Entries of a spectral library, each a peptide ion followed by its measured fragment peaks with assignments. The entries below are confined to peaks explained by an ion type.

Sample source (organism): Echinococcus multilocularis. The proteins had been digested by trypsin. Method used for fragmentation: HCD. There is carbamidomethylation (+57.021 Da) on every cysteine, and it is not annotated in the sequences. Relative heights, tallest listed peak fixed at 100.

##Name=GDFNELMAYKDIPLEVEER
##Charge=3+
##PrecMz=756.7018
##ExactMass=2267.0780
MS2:
	175.119;40 = y1
	304.162;18 = y2
	436.228;12 = y7 2+
	532.276;15 = y4
	661.316;27 = y5
	774.400;23 = y6
	853.461;9 = y14 2+
	854.434;7 = y7-NH3
	871.452;100 = y7
	878.359;10 = b8
	984.547;12 = y8
	1099.562;15 = y9
	1284.572;14 = b11
ID confidence: 99%

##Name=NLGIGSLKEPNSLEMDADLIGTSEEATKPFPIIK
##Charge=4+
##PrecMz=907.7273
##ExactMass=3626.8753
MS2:
	260.197;21 = y2
	268.128;8 = b3-NH3
	285.155;100 = b3
	300.156;8 = int(ADL)
	302.099;19 = int(DAD)
	370.244;10 = a4
	398.239;14 = b4
	415.182;15 = int(DADL)
	433.139;17 = int(MDAD)
	455.263;9 = b5
	470.333;37 = y4
	541.261;10 = int(PNSLE)
	680.384;10 = y12 2+
	714.454;57 = y6
	730.901;9 = y13 2+
	759.413;43 = y14 2+
	815.959;27 = y15 2+
	842.554;13 = y7
	872.499;14 = y16 2+
	912.518;16 = b9
	930.012;11 = y17 2+
	943.611;17 = y8
	965.520;19 = y18 2+
	1014.651;19 = y9
	1023.044;11 = y19 2+
	1088.566;15 = y20 2+
	1143.679;17 = y10
	1153.081;9 = y21 2+
	1272.739;12 = y11
	1358.697;10 = y25 2+
	1359.732;28 = y12
	1460.791;11 = y13
	1499.816;10 = y14-H2O
	1517.821;54 = y14
	1630.902;12 = y15
ID confidence: 99%